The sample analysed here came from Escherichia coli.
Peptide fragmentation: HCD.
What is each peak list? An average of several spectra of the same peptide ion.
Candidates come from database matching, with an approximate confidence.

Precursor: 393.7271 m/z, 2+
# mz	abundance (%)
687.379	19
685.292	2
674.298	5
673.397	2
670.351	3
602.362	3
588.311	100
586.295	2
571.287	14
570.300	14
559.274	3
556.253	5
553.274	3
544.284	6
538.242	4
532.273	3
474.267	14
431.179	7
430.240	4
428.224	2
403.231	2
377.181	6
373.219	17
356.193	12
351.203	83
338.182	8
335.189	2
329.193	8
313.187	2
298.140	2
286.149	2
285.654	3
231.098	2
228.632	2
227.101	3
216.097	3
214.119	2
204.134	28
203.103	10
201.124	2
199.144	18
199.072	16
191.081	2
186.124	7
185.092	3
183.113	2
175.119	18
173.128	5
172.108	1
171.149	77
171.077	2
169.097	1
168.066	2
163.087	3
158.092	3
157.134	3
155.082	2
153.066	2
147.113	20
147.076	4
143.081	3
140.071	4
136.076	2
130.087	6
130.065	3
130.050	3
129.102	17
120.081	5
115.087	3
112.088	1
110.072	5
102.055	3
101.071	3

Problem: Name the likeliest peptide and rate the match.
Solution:
#1 VVNTPTR (99%)

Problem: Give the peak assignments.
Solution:
588.311: y5+
171.149: a2+
687.379: y6+
199.144: b2+
175.119: y1+
373.219: y3+
474.267: y4+
571.287: y5-NH3+
570.300: y5-H2O+
356.193: y3-NH3+
186.124: int VN-CO
216.097: int NT
670.351: y6-NH3+
285.654: y5-H2O++
158.092: y1-NH3+
313.187: b3+
286.149: y5-NH3++
214.119: int VN
228.632: y4-H2O++
335.189: y6-H2O++
112.088: immonium R-NH3

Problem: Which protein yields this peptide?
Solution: DNA helicase II (uvrD, P03018), residues 410 to 416.

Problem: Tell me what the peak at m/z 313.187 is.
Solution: You are looking at b3+ at m/z 313.187, which corresponds to the first 3 residues (VVN), charge 1+.

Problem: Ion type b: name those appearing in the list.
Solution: b2 and b3.